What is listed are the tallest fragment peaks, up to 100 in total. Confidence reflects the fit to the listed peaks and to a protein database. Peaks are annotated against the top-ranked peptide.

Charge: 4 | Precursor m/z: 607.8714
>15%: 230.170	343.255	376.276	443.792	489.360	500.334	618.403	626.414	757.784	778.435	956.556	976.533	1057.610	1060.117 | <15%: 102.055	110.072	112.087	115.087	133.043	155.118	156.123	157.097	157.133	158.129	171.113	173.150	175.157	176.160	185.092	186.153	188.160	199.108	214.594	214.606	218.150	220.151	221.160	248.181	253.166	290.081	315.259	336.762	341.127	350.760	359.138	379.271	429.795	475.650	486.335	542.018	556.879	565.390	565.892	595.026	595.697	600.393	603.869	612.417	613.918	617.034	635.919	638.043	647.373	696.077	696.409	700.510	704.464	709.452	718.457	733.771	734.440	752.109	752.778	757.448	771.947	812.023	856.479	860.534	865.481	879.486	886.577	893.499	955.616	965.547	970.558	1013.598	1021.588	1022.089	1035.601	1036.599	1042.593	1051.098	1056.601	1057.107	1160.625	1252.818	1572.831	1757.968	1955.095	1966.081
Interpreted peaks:
102.055  imm. E
112.087  imm. R-NH3
133.043  imm. C(cam)
157.097  int PS-CO
171.113  int PT-CO
185.092  int PS
199.108  int PT
230.170  tag ion
290.081  int C[Carbamidomethyl]E
315.259  a1
341.127  int PTC[Carbamidomethyl]-H2O
343.255  b1
350.760  b2 2+
359.138  int PTC[Carbamidomethyl]
376.276  y1
379.271  b3 2+
443.792  b4 2+
489.360  y2
500.334  b5 2+
556.879  b6 2+
600.393  y3-H2O
618.403  y3
626.414  b7-NH3 2+
647.373  b13 3+
696.077  y14 3+
696.409  y14 3+ isotope
700.510  b2
718.457  b9-NH3 2+
771.947  y11 2+
778.435  y4
879.486  y5
886.577  b4
970.558  b13 2+
976.533  y6
1160.625  y8
Candidate: [TMT6plex]-LK[TMT6plex]GELLRPSPTC[Carbamidomethyl]EIK[TMT6plex], 0.99
Molecular formula: C100[13C]12H193N24[15N]3O29S
Calculated mass: 2427.4492 Da
Mass error: +3.0 ppm
Explained intensity: 60%
Backbone bonds with an ion: 13 of 14
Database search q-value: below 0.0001
Protein match: Titin (Ttn, A2ASS6)
Location: 13220-13234
Protein's organism: Mus musculus

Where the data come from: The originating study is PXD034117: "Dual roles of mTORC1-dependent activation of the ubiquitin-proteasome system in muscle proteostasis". Species of origin: Mus musculus. The sample: material: skeletal muscle. Digestion was done with trypsin. The experiment used Q Exactive HF as its mass spectrometer.